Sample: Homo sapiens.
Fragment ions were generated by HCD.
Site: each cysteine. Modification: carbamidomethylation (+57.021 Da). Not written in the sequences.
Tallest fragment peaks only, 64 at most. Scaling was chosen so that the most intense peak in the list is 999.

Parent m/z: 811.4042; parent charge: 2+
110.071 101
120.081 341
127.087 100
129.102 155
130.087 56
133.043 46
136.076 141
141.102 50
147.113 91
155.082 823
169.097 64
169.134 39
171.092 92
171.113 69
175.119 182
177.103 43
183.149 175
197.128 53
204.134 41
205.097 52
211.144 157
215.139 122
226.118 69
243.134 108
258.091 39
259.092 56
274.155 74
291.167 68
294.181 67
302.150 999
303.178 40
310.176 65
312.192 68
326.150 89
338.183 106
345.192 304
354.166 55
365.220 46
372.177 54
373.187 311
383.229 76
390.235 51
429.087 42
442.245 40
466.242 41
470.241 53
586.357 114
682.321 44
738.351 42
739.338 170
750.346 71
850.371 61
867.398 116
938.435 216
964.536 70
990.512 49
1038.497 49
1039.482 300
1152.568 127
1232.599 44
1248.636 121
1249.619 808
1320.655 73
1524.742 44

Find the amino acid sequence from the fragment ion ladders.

For precursor m/z 811.4042 and charge 2+: neutral mass 1620.794 Da.

y series | from C-terminus | start H2O + H+ (19.018):
y1 175.119: +156.101 = R
y2 338.183: +163.064 = Y
y3 466.242: +128.059 = Q
y5 682.321: +216.079 = possibly D + T, or E + S
y6 739.338: +57.017 = G
y7 867.398: +128.060 = Q
y8 938.435: +71.037 = A
y9 1039.482: +101.047 = T
y10 1152.568: +113.086 = L/I
y11 1249.619: +97.051 = P
y12 1320.655: +71.036 = A
y14 1524.742: +204.087 = possibly F + G
From: last y ion; to: whole peptide (MH+); difference: 97.06 = P

b series, N-terminal residue first, counted from a proton (1.007):
b2 155.082: +154.075 = possibly G + P
b3 302.150: +147.068 = F
b4 373.187: +71.037 = A
b5 470.241: +97.054 = P

Across the two ladders, b 155.082 to the complement of y 1524.742: 57.02 = G

Combined: PGFAPLTAQG<216.079>QYR. These steps give only the mass of each gap. L stands for leucine or isoleucine, which have the same mass.

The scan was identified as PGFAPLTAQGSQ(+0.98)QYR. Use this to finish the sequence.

SQ(+0.98) accounts for the 216.079 gap (calc. 216.075).
Peptide mass: 1620.790 Da (calculated).

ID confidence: 90%
Alternatives: PGFAPLTAQGSQQ(+0.98)YR 5%
What each peak is (best match): 120.081 F immonium | 127.087 a2 | 136.076 Y immonium | 141.102 int(AP-CO) | 155.082 b2 | 169.097 int(AP) | 175.119 y1 | 177.103 int(GF-CO) | 183.149 int(PL-CO) | 197.128 int(LT-H2O) | 205.097 int(GF) | 211.144 int(PL) | 215.139 int(LT) | 274.155 a3 | 294.181 int(PLT-H2O) | 302.150 b3 | 312.192 int(PLT) | 338.183 y2 | 345.192 a4 | 373.187 b4 | 383.229 int(APLT) | 442.245 a5 | 466.242 y3 | 470.241 b5 | 682.321 y5 | 739.338 y6 | 850.371 y7-NH3 | 867.398 y7 | 938.435 y8 | 1039.482 y9 | 1152.568 y10 | 1232.599 y11-NH3 | 1249.619 y11 | 1320.655 y12 | 1524.742 y14